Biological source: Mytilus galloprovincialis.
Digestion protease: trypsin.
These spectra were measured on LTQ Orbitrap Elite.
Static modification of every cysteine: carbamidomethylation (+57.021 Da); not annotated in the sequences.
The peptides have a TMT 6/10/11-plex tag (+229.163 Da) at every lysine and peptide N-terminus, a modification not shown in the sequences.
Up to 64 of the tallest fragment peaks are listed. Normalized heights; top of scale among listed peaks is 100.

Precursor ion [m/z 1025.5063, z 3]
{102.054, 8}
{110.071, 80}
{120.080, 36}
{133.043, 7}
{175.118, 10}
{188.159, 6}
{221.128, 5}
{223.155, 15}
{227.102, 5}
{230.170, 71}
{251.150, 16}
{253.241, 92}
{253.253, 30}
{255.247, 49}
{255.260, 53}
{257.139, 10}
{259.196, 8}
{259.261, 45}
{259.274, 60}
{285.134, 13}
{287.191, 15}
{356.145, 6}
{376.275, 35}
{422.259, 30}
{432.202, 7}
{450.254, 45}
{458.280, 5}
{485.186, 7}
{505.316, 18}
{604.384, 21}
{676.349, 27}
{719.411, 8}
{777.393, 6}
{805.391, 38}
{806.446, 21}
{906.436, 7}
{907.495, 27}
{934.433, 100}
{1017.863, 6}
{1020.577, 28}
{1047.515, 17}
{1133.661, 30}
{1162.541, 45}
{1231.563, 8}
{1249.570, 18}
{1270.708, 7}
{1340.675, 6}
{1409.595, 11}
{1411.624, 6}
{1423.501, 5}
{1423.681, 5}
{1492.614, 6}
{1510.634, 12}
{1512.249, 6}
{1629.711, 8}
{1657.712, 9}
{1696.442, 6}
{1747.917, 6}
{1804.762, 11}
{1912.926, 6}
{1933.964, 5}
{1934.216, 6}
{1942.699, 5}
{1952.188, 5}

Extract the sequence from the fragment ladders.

The precursor has m/z 1025.5063 and charge 3+, which gives a neutral mass of 3073.497 Da.

Reading the y ions from the C-terminus, with water plus a proton (19.018) as the start:
y1 376.275: +357.257 = K(+229.16)
y2 505.316: +129.041 = E
y3 604.384: +99.068 = V
y4 719.411: +115.027 = D
y5 806.446: +87.035 = S
y6 907.495: +101.049 = T
y7 1020.577: +113.082 = L/I
y8 1133.661: +113.084 = L/I
y9 1270.708: +137.047 = H
The last y ion falls 1803.80 short of MH+, which corresponds to a stretch that the mass alone does not identify

b-ion ladder, read starting at the N-terminus, from a single proton (1.007):
b1 287.191: +286.184 = G with the terminal +229.16
b2 450.254: +163.063 = Y
b4 676.349: +226.095 = possibly E + P (order not shown)
b5 805.391: +129.042 = E
b6 934.433: +129.042 = E
b7 1047.515: +113.082 = L/I
b8 1162.541: +115.026 = D
b9 1249.570: +87.029 = S
b10 1409.595: +160.025 = C(+57.02)
b11 1510.634: +101.039 = T
b12 1657.712: +147.078 = F

Joining the ladders at b 1657.712 and y 1270.708: 147.09 = F

These singly charged ions give only part of the sequence: GY(226.095 Da)EELDSCTFFHLLTSDVEK. L = Leu or Ile.

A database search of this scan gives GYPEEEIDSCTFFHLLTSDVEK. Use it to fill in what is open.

226.095 = PE (calculated 226.095)
Total: 3073.500 Da calculated, 3073.497 Da from the precursor.

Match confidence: confident
Identified fragments: 376.275 -> y1+; 505.316 -> y2+; 604.384 -> y3+; 719.411 -> y4+; 806.446 -> y5+; 907.495 -> y6+; 1020.577 -> y7+; 1133.661 -> y8+; 1270.708 -> y9+; 287.191 -> b1+; 450.254 -> b2+; 676.349 -> b4+; 805.391 -> b5+; 934.433 -> b6+; 1047.515 -> b7+; 1162.541 -> b8+; 1249.570 -> b9+; 1409.595 -> b10+; 1510.634 -> b11+; 1657.712 -> b12+; 1231.563 -> b9-H2O+; 259.196 -> a1+; 422.259 -> a2+; 777.393 -> a5+; 906.436 -> a6+; 223.155 -> int. HL-CO; 227.102 -> int. PE; 251.150 -> int. HL; 257.139 -> int. FH-CO; 285.134 -> int. FH; 356.145 -> int. PEE; 432.202 -> int. FFH; 485.186 -> int. PEEE; 102.054 -> imm. E; 110.071 -> imm. H; 120.080 -> imm. F; 133.043 -> imm. C(cam); 230.170 -> tag ion